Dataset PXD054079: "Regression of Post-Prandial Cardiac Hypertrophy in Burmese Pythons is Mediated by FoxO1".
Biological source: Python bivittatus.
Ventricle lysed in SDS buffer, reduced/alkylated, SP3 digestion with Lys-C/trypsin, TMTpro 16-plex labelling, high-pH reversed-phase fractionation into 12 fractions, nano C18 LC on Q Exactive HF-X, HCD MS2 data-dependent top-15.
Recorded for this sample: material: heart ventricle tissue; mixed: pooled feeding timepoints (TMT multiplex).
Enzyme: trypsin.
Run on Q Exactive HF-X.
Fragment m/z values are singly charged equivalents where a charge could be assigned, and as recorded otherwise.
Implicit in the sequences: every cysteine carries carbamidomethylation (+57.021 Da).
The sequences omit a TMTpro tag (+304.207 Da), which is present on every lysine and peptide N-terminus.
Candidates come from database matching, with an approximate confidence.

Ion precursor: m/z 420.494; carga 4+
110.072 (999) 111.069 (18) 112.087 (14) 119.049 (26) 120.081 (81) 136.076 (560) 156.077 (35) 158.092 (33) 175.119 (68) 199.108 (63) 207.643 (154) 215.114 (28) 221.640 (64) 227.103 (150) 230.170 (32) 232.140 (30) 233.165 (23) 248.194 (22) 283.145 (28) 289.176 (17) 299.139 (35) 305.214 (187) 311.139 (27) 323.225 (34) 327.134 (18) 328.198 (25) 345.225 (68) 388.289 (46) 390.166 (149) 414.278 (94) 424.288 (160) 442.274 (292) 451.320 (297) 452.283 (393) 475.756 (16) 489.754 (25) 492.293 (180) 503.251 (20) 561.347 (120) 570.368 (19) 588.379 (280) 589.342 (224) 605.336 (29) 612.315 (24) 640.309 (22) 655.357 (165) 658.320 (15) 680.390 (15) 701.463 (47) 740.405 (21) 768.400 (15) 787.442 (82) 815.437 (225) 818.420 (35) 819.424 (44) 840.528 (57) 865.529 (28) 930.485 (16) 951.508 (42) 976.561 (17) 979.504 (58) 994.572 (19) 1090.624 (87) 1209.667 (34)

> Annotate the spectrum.
451.320 -> y1, 588.379 -> y2, 701.463 -> y3, 1090.624 -> y6, 452.283 -> b1, 589.342 -> b2, 815.437 -> b4, 489.754 -> b5(2+), 570.368 -> y2-H2O, 1209.667 -> y7-H2O, 605.336 -> y7-H2O(2+), 424.288 -> a1, 561.347 -> a2, 787.442 -> a4, 199.108 -> int. PE-CO, 227.103 -> int. PE, 390.166 -> int. PEY, 503.251 -> int. PEYL, 640.309 -> int. PEYLH, 110.072 -> H immonium, 120.081 -> F immonium, 136.076 -> Y immonium, 305.214 -> cleaved tag

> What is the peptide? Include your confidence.
FHPEYLHK (confident, 99%)

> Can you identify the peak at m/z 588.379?
Identity of m/z 588.379: y2 - the last 2 residues (HK), charge 1+.

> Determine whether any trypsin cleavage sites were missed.
No missed cleavages.

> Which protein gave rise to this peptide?
Valacyclovir hydrolase isoform X1 (BPHL, A0A9F2KVY8), residues 250 to 257.

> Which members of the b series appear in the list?
b1, b2, b4 and b5.